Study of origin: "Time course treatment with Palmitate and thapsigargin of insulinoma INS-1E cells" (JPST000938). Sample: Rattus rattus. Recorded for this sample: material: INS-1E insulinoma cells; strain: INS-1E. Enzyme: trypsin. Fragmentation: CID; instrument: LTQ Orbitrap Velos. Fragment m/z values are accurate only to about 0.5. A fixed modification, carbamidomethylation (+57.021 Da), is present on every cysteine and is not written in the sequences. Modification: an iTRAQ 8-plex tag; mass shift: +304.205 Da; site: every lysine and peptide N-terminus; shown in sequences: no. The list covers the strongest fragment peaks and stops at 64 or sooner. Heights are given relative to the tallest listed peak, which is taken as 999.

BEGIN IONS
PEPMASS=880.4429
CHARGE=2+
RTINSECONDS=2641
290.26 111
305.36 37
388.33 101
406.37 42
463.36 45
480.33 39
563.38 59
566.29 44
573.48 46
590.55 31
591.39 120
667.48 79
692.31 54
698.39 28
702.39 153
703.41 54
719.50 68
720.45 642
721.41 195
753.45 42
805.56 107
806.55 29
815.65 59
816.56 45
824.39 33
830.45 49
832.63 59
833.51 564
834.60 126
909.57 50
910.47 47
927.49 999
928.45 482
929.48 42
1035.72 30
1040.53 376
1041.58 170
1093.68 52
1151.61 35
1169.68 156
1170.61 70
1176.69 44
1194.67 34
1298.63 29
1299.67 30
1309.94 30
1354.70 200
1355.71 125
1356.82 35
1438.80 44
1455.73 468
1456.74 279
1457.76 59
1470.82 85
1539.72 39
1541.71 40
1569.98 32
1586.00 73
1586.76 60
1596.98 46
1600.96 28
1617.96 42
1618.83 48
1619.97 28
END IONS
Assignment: TGQEIPYTFEDR
Posterior probability: 0.99
Not ruled out: none
Modifications: only the fixed ones; Theoretical neutral mass: 1758.8731 Da; Bonds covered: 9 of 11; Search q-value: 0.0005; Neutral mass: 1758.871 Da; Residues whose order the peaks leave open: F9-E10, D11-R12
Annotation: y7 (927.49), b4 (720.45), b5 (833.51), y7 iso1 (928.45), y8 (1040.53), y11 (1354.70), b4 iso1 (721.41), y8 iso1 (1041.58), y9 (1169.68), b4-18 (702.39), b5 iso1 (834.60), y11 iso1 (1355.71), b3 (591.39), y2 (290.26), a5 (805.56), b10 (1470.82), y5 (667.48), y9 iso1 (1170.61), b5-18 (815.65), a3 (563.38), b7 (1093.68), y7-18 (909.57), y6 (830.45), b3-18 (573.48), b2 (463.36), y4 (566.29), b8-18 (1176.69), b1 (406.37), y9-18 (1151.61), b8 (1194.67)